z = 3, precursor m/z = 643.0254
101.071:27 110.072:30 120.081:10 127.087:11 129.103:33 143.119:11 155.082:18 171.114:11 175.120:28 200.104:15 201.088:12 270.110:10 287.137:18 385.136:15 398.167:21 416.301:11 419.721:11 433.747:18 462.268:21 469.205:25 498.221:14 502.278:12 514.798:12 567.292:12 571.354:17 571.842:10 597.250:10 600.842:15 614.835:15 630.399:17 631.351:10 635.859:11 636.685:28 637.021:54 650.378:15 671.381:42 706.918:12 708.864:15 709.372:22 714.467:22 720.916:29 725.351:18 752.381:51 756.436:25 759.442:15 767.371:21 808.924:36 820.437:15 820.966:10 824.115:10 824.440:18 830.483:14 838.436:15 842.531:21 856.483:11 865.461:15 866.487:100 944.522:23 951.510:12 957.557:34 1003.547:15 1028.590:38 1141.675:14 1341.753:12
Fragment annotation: 175.120 = y1 +R, 630.399 = y6, 759.442 = y7 +E, 830.483 = y8 +A, 944.522 = y9 +N, 600.842 = y12 2+ +AGK, 650.378 = y13 2+ +V, 706.918 = y14 2+ +L, 820.966 = y16 2+ +DL, 287.137 = b3 +QGT, 820.437 = b17 2+, 270.110 = b3-NH3, 385.136 = b4-NH3, 498.221 = b5-NH3, 838.436 = b9-NH3, 101.071 = a1, 637.021 = parent-H2O 3+
Putative peptide: QGTDLLVAGKNAEAATVLR (confidence 99%)
Formula: C82H143N25O28; Theoretical neutral mass: 1926.0534 Da; Error: +0.5 ppm
Likely co-fragmented peptide: QSAQAVAELADQAQVLKR/3 at m/z 642.68, with 416.301 = y3, 714.467 = y6, 842.531 = y7, 957.557 = y8, 1028.590 = y9, 1141.675 = y10, 1341.753 = y12

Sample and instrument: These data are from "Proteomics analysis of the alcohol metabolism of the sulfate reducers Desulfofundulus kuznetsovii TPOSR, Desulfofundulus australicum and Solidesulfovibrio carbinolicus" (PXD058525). Sample conditions: material: cells; genotype: wild type; treatment: electron donor: methanol; dose: 20 mM; medium: sulfate basal medium with cobalt and vitamin B12; time: mid-exponential phase. Protein digestion was performed with trypsin. Data were collected with HCD fragmentation on Orbitrap Exploris 480.